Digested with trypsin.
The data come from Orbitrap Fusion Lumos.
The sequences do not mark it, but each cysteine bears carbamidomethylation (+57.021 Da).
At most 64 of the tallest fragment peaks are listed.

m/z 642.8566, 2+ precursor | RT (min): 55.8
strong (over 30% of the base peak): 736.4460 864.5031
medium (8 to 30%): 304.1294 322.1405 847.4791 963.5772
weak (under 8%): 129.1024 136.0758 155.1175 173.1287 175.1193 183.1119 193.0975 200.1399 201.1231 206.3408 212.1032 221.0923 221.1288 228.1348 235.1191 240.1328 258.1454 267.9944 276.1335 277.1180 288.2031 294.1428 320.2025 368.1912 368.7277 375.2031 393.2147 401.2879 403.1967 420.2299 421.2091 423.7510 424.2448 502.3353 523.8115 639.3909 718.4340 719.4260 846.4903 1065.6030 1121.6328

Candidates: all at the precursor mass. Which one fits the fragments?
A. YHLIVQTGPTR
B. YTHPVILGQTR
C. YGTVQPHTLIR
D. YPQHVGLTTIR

Select C (YGTVQPHTLIR). How many b and y ions does each candidate match? 2 for A, 2 for B, 13 for C and 3 for D.

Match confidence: 99%
Labelled peaks: 736.4460 -> y6, 864.5031 -> y7, 322.1405 -> b3, 304.1294 -> b3-18, 963.5772 -> y8, 847.4791 -> y7-17, 136.0758 -> imm Y, 424.2448 -> y7-17^2, 221.0923 -> b2, 175.1193 -> y1, 846.4903 -> y7-18, 639.3909 -> y5, 502.3353 -> y4, 403.1967 -> b4-18, 368.7277 -> y6^2, 423.7510 -> y7-18^2, 228.1348 -> int(VQ), 235.1191 -> int(PH), 173.1287 -> int(TV-28), 719.4260 -> y6-17, 240.1328 -> int(GTV-18), 401.2879 -> y3, 320.2025 -> y5^2, 393.2147 -> a4, 201.1231 -> int(TV), 183.1119 -> int(TV-18), 294.1428 -> a3, 421.2091 -> b4, 718.4340 -> y6-18, 523.8115 -> y9-18^2, 200.1399 -> int(VQ-28), 288.2031 -> y2, 193.0975 -> a2, 258.1454 -> int(GTV)